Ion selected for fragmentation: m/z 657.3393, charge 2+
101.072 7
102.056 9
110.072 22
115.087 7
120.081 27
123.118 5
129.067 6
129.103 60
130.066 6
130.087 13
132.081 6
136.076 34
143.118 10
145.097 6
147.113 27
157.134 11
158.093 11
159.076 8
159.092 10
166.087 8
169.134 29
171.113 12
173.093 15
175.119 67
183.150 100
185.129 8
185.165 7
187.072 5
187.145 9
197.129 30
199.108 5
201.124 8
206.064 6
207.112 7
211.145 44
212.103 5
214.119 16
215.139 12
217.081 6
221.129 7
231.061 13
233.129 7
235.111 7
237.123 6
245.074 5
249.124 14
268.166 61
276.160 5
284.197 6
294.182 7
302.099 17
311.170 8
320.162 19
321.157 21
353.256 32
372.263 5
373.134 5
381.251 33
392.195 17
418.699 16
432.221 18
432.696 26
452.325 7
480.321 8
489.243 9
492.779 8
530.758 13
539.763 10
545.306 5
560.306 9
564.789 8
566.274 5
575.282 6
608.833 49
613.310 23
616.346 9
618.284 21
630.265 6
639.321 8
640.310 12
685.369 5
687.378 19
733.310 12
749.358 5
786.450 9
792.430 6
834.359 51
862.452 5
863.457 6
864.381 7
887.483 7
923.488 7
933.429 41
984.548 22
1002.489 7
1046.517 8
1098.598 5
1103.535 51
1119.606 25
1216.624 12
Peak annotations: [(175.12, "y1"), (432.22, "y3"), (618.28, "y5"), (733.31, "y6"), (834.36, "y7"), (933.43, "y8"), (1046.52, "y9"), (1103.54, "y10"), (1216.62, "y11"), (211.15, "b2"), (268.17, "b3"), (381.25, "b4"), (480.32, "b5"), (158.09, "y1-NH3"), (183.15, "a2"), (353.26, "a4"), (452.33, "a5"), (284.20, "int. LGL"), (302.10, "int. DAD"), (373.13, "int. DQE"), (101.07, "Q immonium"), (102.06, "E immonium")]
Match: PLGLVTDADQER - 99%
Modifications: none
Monoisotopic mass: 1312.6623 Da
Error: +1.3 ppm
Intensity explained: 40%
Cleavages seen: 9 of 11
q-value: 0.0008
Protein match: Light harvesting complex protein (LHCP6, D7FNP8)
Location: 18-29
Peptide ends: one end was not made by the enzyme

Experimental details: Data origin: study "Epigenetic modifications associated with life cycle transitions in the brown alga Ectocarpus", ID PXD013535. The sample is from Ectocarpus siliculosus. Conditions of this sample: strain: Ec32; material: histones from isolated nuclei; extract: acid-extracted histones, SDS-PAGE gel band, protease digest. The proteins were cleaved with trypsin. For these measurements the instrument was Q Exactive HF-X and fragmentation was done by HCD.